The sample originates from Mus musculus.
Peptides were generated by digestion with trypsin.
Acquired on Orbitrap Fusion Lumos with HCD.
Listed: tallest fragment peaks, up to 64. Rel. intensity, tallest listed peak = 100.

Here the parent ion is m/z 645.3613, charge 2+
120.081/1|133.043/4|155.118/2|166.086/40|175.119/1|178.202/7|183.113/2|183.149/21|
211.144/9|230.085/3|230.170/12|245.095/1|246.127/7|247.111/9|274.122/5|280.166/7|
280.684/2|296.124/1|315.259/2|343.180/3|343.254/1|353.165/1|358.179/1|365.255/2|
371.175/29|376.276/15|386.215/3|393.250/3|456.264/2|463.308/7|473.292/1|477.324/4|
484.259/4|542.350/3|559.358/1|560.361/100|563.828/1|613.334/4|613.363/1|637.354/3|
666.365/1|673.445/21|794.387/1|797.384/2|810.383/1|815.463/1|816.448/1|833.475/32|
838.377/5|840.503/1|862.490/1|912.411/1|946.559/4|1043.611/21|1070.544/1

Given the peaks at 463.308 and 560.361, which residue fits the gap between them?
The interval measures 97.053 and matches proline (P), residue mass 97.053.

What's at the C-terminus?
Lysine (K)

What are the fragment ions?
y(1) 376.276 | y(2) 463.308 | y(3) 560.361 | y(4) 673.445 | y(5) 833.475 | y(6) 946.559 | y(7) 1043.611 | b(2) 247.111 | y(3)-H2O 542.350 | y(5)-H2O 815.463 | y(5)-NH3 816.448 | b(2)-CH4SO 183.113 | b(3)-CH4SO 280.166 | b(4)-CH4SO 393.250 | b(6)-CH4SO 666.365 | prec-CH4SO 2+ 613.363 | internal PI-CO 183.149 | internal PI 211.144 | internal M[+15.9949]P 245.095 | internal IC[+57.0215]-CO 246.127 | internal IC[+57.0215] 274.122 | internal M[+15.9949]PI 358.179 | internal PIC[+57.0215] 371.175 | internal PIC[+57.0215]L 484.259 | C(cam) immonium 133.043 | cleaved tag 230.170

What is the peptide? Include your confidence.
VM[+15.9949]PIC[+57.0215]LPSK[+229.1629]
P(correct): 0.99

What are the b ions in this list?
b2.

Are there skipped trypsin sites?
There are none.